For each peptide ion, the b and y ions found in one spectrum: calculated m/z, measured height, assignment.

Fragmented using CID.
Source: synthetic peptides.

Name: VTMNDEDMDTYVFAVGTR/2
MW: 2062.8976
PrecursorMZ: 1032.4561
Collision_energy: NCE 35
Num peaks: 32
333.188 31 y3
432.257 19 y4
446.207 2 b4
503.294 39 y5
561.234 7 b5
630.308 2 y11²⁺
650.362 100 y6
690.276 3 b6
749.430 45 y7
805.303 11 b7
809.856 4 y14²⁺
866.878 3 y15²⁺
912.494 39 y8
932.398 14 y16²⁺
936.344 6 b8
982.922 7 y17²⁺
1013.541 35 y9
1051.371 7 b9
1128.568 43 y10
1152.418 7 b10
1259.609 35 y11
1315.482 13 b11
1374.636 40 y12
1414.550 27 b12
1503.678 17 y13
1561.619 15 b13
1618.705 10 y14
1632.656 11 b14
1731.724 31 b15
1732.748 16 y15
1863.789 1 y16
1889.793 3 b17

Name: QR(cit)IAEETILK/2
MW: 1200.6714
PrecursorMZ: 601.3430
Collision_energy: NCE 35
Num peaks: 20
260.197 28 y2
286.151 6 b2
364.682 2 b6²⁺
373.281 6 y3
399.235 9 b3
415.206 10 b7²⁺
458.771 5 y8²⁺
470.272 11 b4
471.748 7 b8²⁺
474.329 22 y4
528.290 6 b9²⁺
537.314 64 y9²⁺
728.357 23 b6
732.414 9 y6
803.451 13 y7
829.405 31 b7
916.535 20 y8
942.489 100 b8
1055.573 80 b9
1073.620 11 y9

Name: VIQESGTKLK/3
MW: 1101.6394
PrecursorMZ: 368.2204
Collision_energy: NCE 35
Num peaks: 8
213.160 15 b2
317.200 5 y6²⁺
341.218 2 b3
381.721 4 y7²⁺
445.751 100 y8²⁺
470.261 1 b4
502.293 25 y9²⁺
633.393 1 y6

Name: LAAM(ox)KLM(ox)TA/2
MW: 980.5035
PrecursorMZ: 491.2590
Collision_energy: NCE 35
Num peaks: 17
185.128 26 b2
191.103 17 y2
256.166 8 b3
338.138 8 y3
396.211 10 b7²⁺
399.198 100 y7²⁺
403.201 14 b4
434.717 24 y8²⁺
446.735 29 b8²⁺
451.222 6 y4
531.296 5 b5
579.317 16 y5
644.380 12 b6
726.352 22 y6
791.415 37 b7
797.390 73 y7
868.427 12 y8

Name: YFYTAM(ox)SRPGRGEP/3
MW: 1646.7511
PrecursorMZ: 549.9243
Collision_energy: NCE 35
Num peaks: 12
311.139 17 b2
428.225 1 y8²⁺
474.202 3 b3
501.743 4 y9²⁺
518.732 9 b8²⁺
537.261 10 y10²⁺
575.250 1 b4
587.785 14 y11²⁺
612.310 5 y6
669.317 100 y12²⁺
742.851 12 y13²⁺
766.851 2 b13²⁺

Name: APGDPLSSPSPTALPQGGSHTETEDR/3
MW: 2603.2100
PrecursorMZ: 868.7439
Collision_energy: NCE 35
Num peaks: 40
290.146 4 y2
341.146 12 b4
438.198 1 b5
487.712 2 y8²⁺
520.236 5 y4
544.734 10 y10²⁺
551.282 7 b6
608.763 1 y11²⁺
638.314 8 b7
649.279 4 y5
657.289 87 y12²⁺
713.831 10 y13²⁺
725.346 10 b8
749.350 7 y14²⁺
750.326 11 y6
848.400 17 y16²⁺
887.385 6 y7
891.916 6 y17²⁺
909.431 11 b10
927.953 3 b20²⁺
940.443 54 y18²⁺
974.417 3 y8
978.477 2 b21²⁺
983.959 23 y19²⁺
1027.475 13 y20²⁺
1031.439 6 y9
1042.998 6 b22²⁺
1084.017 4 y21²⁺
1088.460 14 y10
1107.532 3 b12
1132.543 100 y22²⁺
1158.043 10 b24²⁺
1178.569 16 b13
1190.057 1 y23²⁺
1215.556 10 b25²⁺
1216.519 8 y11
1218.567 10 y24²⁺
1291.653 30 b14
1313.572 66 y12
1426.656 3 y13